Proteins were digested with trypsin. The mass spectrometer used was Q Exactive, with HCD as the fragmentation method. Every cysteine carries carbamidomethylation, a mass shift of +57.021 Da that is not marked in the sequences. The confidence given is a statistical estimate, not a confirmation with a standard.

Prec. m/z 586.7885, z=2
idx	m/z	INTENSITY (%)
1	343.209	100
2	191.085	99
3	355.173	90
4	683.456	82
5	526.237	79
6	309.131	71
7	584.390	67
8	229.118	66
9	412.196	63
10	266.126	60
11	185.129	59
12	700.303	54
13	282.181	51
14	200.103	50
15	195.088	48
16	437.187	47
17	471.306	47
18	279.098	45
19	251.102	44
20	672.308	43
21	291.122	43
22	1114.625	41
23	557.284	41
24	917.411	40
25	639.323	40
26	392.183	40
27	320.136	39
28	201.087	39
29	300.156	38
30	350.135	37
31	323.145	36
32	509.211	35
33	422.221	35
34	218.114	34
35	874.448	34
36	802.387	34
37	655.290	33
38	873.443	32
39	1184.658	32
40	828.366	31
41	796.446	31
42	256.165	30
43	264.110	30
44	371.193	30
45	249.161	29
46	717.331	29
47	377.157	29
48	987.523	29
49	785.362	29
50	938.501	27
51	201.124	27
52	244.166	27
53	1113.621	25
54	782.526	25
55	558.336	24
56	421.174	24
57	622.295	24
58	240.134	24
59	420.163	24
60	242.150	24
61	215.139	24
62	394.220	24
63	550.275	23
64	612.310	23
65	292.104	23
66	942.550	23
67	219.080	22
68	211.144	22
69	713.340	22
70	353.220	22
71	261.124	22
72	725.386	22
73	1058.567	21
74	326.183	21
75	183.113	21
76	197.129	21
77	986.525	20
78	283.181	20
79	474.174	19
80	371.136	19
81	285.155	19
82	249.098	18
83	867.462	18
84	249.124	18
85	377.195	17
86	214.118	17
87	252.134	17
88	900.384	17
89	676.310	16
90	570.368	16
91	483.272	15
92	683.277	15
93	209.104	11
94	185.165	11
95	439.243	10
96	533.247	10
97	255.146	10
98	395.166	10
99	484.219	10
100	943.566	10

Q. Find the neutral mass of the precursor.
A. Neutral mass = 2 × (m/z − 1.00728) = 1171.562 Da.

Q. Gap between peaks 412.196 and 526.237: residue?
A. The two peaks differ by 114.041; this matches asparagine (N), residue mass 114.043.

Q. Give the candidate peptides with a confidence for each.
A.
- AAIDYINGHQA (0.99)

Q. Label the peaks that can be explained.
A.
y_2-H2O+: 200.103
y_2-NH3+: 201.087
y_2+: 218.114
b_3+: 256.165
y_3+: 355.173
b_4+: 371.193
y_4-NH3+: 395.166
y_4+: 412.196
y_5-NH3+: 509.211
y_5+: 526.237
y_6-NH3+: 622.295
y_6+: 639.323
y_7-NH3+: 785.362
y_7+: 802.387
y_8-NH3+: 900.384
y_8+: 917.411

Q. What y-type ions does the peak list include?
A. y2, y3, y4, y5, y6, y7 and y8.

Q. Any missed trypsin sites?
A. Zero.

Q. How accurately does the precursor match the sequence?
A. Expected m/z 586.7884; deviation +0.2 ppm.